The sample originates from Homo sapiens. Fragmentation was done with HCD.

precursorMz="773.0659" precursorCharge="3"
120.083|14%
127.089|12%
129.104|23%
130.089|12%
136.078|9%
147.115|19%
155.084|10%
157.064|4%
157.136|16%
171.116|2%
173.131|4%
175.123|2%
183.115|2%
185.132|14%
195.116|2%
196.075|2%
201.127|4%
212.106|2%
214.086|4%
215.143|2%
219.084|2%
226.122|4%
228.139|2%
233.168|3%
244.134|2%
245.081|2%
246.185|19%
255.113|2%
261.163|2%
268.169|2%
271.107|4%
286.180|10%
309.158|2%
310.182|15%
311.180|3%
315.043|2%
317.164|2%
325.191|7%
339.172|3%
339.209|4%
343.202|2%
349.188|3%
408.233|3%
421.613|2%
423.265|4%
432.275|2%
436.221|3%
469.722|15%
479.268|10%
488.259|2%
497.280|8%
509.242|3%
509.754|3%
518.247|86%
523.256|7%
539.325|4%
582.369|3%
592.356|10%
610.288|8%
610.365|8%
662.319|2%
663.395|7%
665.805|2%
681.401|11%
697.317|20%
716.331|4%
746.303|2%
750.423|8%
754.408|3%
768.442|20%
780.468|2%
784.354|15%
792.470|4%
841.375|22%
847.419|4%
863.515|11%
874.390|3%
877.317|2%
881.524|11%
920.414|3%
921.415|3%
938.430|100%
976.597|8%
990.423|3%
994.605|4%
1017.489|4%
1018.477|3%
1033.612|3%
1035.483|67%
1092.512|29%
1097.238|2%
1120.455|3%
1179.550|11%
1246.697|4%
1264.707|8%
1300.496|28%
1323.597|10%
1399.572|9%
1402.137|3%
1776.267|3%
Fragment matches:
175.123  y1
349.188  y3
436.221  y4
523.256  y5
610.288  y6
697.317  y7
784.354  y8
841.375  y9
938.430  y10
469.722  y10^2
1035.483  y11
518.247  y11^2
1092.512  y12
1179.550  y13
1323.597  y15
185.132  b2
286.180  b3
343.202  b4
497.280  b6
610.365  b7
681.401  b8
768.442  b9
881.524  b10
994.605  b11
920.414  y10-H2O
921.415  y10-NH3
509.242  y11-H2O^2
268.169  b3-H2O
325.191  b4-H2O
479.268  b6-H2O
592.356  b7-H2O
663.395  b8-H2O
750.423  b9-H2O
863.515  b10-H2O
976.597  b11-H2O
1033.612  b12-H2O
1264.707  b15-H2O
157.136  a2
582.369  a7
127.089  int(GP-CO)
155.084  int(GP)
171.116  int(GL)
173.131  int(SL-CO)
183.115  int(SL-H2O)
195.116  int(PP)
201.127  int(SL)
212.106  int(GPG)
215.143  int(LT)
309.158  int(GPPG)
339.172  int(SGPP)
339.209  int(PGLA)
539.325  int(PGLASL)
Candidates:
  ALTGPGLASLLGSSGPPGSSSSSSSR (confidence 0.99)
Mods: none; Chemical formula: C95H161N29O38; Intensity explained: 71%; From protein: Proteasomal ubiquitin receptor ADRM1 (ADRM1, Q16186); Location: 185-210; Stretches of unproven order: A1-L2, P5-G6, G12-S13